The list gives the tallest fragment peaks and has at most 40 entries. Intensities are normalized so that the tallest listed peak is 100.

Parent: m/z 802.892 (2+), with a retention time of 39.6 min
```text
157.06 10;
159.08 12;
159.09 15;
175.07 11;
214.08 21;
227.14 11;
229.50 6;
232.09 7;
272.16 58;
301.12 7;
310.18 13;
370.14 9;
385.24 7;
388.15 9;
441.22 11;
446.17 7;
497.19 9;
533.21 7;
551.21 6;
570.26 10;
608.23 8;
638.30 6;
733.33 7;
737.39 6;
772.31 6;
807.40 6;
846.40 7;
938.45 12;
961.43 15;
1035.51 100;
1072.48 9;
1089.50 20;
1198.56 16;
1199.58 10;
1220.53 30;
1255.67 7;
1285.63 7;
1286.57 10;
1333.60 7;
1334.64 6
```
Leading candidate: TGLLMQDLYEMYK (confidence 99%)
PTMs: none | Formula: C72H113N15O22S2 | Monoisotopic mass: 1603.7626 Da | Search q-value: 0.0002 | Precursor neutral mass: 1603.769 Da | Order not fixed by the main ion series: T1-G2, Y12-K13
Assigned peaks: 310.18 y2 +YK; 441.22 y3 +M; 570.26 y4 +E; 733.33 y5 +Y; 846.40 y6 +L; 961.43 y7 +D; 1089.50 y8 +Q; 1220.53 y9 +M; 1333.60 y10 +L; 159.08 b2 +TG; 272.16 b3 +L; 385.24 b4 +L; 1035.51 b9; 1072.48 y8-17

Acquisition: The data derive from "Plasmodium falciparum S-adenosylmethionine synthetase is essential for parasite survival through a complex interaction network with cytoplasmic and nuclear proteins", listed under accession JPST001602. The sample: organism: Plasmodium falciparum; strain: NF54; extract: streptavidin pull-down of biotinylated proteins; method: nanoLC-MS/MS Orbitrap Exploris 480 DDA positive mode. enzyme=trypsin. Fragment ions were generated by HCD.